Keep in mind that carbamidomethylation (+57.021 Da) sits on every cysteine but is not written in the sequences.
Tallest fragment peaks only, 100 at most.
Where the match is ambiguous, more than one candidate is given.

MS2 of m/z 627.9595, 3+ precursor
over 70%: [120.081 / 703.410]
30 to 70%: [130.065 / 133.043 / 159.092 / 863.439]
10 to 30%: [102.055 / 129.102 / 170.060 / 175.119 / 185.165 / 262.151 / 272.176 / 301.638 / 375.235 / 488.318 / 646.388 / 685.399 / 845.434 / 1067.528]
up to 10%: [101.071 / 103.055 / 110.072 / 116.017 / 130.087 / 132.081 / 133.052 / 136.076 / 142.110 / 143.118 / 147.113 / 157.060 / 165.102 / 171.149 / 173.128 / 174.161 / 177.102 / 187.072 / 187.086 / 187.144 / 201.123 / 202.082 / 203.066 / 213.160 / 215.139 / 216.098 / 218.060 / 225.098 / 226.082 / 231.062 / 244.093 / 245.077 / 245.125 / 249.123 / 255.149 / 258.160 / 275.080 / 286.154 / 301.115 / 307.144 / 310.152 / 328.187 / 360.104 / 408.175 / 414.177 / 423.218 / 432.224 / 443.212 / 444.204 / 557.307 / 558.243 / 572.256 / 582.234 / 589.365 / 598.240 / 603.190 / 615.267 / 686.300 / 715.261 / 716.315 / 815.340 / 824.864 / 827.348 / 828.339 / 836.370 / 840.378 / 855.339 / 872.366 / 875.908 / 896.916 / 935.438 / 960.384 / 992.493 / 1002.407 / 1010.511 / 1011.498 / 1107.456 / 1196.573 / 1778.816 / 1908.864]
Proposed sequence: LVDDENEGFCGGTILSR (0.99)
Chemical formula: C78H124N22O30S | Share of listed intensity explained: 61% | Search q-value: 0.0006 | From protein: coagulation factor Xa (f10.L, Q6PAG2) | Position in protein: 245-261 | Termini: one end was not made by the enzyme | Order not shown by the fragments: L1-V2
Assignments:
102.055: E immonium
120.081: F immonium
133.043: C(cam) immonium
173.128: int. LS-CO
175.119: y1+
185.165: a2+
187.072: int. EG
187.144: int. TI-CO
201.123: int. LS
203.066: int. DD-CO
213.160: b2+
215.139: int. TI
216.098: int. GGT
218.060: int. CG
226.082: int. EN-H2O
231.062: int. DD
244.093: int. EN
245.077: int. DE
245.125: y2-NH3+
262.151: y2+
275.080: int. CGG
301.115: int. NEG
328.187: b3+
360.104: int. DDE
375.235: y3+
423.218: y8-H2O++
432.224: y8++
443.212: b4+
488.318: y4+
572.256: b5+
589.365: y5+
646.388: y6+
685.399: y7-H2O+
686.300: b6+
703.410: y7+
815.340: b7+
845.434: y8-H2O+
855.339: b8-NH3+
863.439: y8+
872.366: b8+
992.493: y9-H2O+
1002.407: b9-NH3+
1010.511: y9+
1067.528: y10+
1196.573: y11+

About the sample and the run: The sample is from Xenopus laevis. Recorded for this sample: material: calvaria bone (frontoparietal); time: stage NF60 (metamorphic tadpole). The enzyme used for digestion was trypsin. What were the spectra measured on? Q Exactive HF-X. Multiply charged fragments may be listed at their singly charged m/z, since the data were charge-deconvoluted.